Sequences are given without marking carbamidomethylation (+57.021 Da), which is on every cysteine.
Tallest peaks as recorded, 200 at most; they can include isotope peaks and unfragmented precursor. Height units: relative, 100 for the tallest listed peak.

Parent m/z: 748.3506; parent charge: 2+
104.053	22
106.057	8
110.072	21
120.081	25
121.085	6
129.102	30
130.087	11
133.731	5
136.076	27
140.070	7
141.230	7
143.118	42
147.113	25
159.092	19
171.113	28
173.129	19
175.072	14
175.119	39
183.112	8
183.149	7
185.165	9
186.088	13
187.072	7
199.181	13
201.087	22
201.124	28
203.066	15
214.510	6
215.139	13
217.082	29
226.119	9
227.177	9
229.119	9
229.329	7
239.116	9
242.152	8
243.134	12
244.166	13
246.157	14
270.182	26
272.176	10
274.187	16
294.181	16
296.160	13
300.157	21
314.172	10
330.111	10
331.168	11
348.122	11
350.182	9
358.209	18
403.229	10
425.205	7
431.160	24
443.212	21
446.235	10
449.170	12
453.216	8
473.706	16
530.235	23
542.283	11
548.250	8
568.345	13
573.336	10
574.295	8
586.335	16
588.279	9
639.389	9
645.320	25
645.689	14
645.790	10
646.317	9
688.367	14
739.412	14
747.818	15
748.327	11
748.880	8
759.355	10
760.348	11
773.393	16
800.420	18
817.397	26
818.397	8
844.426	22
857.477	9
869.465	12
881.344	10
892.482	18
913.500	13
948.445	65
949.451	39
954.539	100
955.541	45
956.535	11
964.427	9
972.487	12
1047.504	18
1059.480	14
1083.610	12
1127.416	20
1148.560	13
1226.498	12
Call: TDMTVMEDAVEVR
Est. probability: 0.99
Next best: -
Theoretical neutral mass: 1494.6694 Da; Precursor error: +11.5 ppm; Intensity explained: 23%; Cleavages seen: 10 of 12; Protein match: Astrotactin-1 (Astn1, Q61137); Stretches of unproven order: T1-D2, A9-V10
Peak annotations: immonium M = 104.05 | y1 = 175.12 | b2 = 217.08 | y2 = 274.19 | internal AVE = 300.16 | b3-18 = 330.11 | b3 = 348.12 | y3 = 403.23 | b4-18 = 431.16 | b4 = 449.17 | y5 = 573.34 | y6 = 688.37 | y7 = 817.40 | y7 13C = 818.40 | y8 = 948.45 | y8 13C = 949.45 | y9 = 1047.50 | y10 = 1148.56

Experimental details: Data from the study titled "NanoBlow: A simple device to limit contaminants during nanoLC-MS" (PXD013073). Sample source (organism): Mus musculus. Whole mouse brain lysed in SDC, reduced/alkylated, trypsin digested, HLB-SPE cleanup; Easy-nLC 1000 with 7 cm C18-AQ column, 12 or 120 min gradients, Q Exactive positive mode, top-15 DDA HCD. Recorded for this sample: material: brain tryptic digest; dose: 100 ng peptide injected. Proteins were digested with trypsin. The fragmentation method was HCD, and the measurements were made on Q Exactive.